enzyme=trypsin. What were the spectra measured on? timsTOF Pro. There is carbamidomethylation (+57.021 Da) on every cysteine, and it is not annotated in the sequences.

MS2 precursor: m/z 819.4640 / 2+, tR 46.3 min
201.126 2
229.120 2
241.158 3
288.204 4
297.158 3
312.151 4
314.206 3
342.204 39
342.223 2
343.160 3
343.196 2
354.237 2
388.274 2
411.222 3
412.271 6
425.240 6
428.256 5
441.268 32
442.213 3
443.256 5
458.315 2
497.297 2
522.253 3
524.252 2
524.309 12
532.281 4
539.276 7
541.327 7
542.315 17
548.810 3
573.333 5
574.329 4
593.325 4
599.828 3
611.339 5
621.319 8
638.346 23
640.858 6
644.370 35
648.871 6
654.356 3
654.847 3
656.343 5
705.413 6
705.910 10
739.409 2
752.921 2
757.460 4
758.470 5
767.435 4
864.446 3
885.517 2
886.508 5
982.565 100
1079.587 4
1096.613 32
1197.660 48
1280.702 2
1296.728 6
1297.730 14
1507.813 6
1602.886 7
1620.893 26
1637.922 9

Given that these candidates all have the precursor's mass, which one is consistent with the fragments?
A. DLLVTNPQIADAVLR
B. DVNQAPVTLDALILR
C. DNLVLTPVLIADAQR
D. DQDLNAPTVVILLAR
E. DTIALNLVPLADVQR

DLLVTNPQIADAVLR, candidate A.

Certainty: 0.99
Labelled peaks: 982.565 (y9), 1197.660 (y11), 342.204 (b3), 644.370 (y6), 1096.613 (y10), 441.268 (b4), 638.346 (b6-H2O), 542.315 (b5), 524.309 (b5-H2O), 705.910 (y13²⁺ iso1), 1637.922 (parent), 705.413 (y13²⁺), 648.871 (y12²⁺), 1296.728 (y12), 573.333 (y5), 443.256 (y8²⁺), 288.204 (y2), 757.460 (y7), 1079.587 (y10-NH3), 314.206 (a3), 864.446 (b8-NH3), 548.810 (y10²⁺), 201.126 (a2), 885.517 (y8), 229.120 (b2), 458.315 (y4)